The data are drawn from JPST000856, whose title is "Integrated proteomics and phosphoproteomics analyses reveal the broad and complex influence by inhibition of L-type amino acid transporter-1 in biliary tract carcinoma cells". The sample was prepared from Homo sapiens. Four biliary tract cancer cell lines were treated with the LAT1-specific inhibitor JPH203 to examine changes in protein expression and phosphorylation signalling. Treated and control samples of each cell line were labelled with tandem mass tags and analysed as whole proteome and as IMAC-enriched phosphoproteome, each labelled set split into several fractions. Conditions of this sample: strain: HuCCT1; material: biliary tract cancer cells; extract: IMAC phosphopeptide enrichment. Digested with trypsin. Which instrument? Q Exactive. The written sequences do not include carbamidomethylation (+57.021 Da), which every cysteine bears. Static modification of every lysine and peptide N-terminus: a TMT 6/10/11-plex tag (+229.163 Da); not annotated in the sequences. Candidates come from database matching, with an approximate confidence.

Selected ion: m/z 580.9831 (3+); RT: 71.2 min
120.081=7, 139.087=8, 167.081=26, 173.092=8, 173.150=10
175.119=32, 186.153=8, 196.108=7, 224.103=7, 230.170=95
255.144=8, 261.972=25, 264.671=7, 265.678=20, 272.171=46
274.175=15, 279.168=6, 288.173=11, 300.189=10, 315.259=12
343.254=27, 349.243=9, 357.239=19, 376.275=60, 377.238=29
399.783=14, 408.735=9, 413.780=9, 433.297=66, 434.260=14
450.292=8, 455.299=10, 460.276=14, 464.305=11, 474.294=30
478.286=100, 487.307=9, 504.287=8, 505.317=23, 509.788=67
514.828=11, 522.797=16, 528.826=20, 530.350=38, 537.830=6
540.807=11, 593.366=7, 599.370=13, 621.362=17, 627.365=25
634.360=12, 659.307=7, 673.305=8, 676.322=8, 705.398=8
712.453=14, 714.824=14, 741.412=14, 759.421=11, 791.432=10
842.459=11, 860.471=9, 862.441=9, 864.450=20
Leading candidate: FTPPSTALS(ph)PGK
Certainty: very high
Modified residues: phosphorylation on S9
Error: +0.6 ppm
Matched intensity: 43%
Cleavages seen: 7 of 11
Organism: Homo sapiens
Precursor neutral mass: 1739.927 Da
Explained peaks: 120.081 imm. F; 230.170 tag ion; 265.678 y3++; 300.189 y4-H3PO4++; 349.243 a1; 376.275 y1; 377.238 b1; 433.297 y2; 450.292 a2; 460.276 b2-H2O; 478.286 b2; 530.350 y3; 599.370 y4-H3PO4; 712.453 y5-H3PO4; 741.412 b5-H2O; 759.421 b5; 842.459 b6-H2O; 860.471 b6